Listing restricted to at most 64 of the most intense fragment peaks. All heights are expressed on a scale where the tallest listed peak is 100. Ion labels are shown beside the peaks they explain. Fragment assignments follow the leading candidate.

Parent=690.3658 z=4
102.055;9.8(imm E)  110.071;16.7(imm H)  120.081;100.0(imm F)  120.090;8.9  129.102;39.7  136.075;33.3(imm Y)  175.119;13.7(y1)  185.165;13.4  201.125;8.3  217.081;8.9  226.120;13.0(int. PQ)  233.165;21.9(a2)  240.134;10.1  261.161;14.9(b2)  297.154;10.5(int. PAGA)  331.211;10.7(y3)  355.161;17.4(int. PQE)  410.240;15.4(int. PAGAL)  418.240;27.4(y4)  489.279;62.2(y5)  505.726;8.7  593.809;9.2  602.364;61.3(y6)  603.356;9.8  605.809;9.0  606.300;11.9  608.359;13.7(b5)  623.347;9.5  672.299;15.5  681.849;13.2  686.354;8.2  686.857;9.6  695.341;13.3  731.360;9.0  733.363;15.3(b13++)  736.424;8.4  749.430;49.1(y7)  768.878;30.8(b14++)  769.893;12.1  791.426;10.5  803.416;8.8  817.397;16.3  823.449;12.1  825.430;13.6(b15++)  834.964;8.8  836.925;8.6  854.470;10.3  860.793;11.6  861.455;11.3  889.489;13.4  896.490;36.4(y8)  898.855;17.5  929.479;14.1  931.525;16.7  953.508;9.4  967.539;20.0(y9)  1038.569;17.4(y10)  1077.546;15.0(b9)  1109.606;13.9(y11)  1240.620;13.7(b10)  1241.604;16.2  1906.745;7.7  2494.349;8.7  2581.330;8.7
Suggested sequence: FLPHIPQEDYPAGALAAAFFIASGVR, 99%
Molecular formula: C131H192N32O34
Mass error: +2.3 ppm
Matched intensity: 60%
Backbone bonds with an ion: 16 of 25
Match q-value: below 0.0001
Protein's organism: Akkermansia muciniphila
Residues whose order the peaks leave open: F1-L2, P3-I5, P6-D9, P11-G13, G24-V25

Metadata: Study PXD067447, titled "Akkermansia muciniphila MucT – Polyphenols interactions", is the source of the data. Material from Akkermansia muciniphila ATCC BAA-835 was analysed. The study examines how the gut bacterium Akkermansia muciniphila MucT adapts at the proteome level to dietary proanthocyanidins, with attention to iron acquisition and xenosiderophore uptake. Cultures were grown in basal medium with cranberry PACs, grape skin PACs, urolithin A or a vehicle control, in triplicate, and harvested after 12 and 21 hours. Experimental condition: strain: MucT (ATCC BAA-835); material: cells; medium: basal medium; treatment: vehicle control; time: 21 h. Protease for the digest: trypsin. MS/MS on Orbitrap Exploris 480, fragmentation by HCD.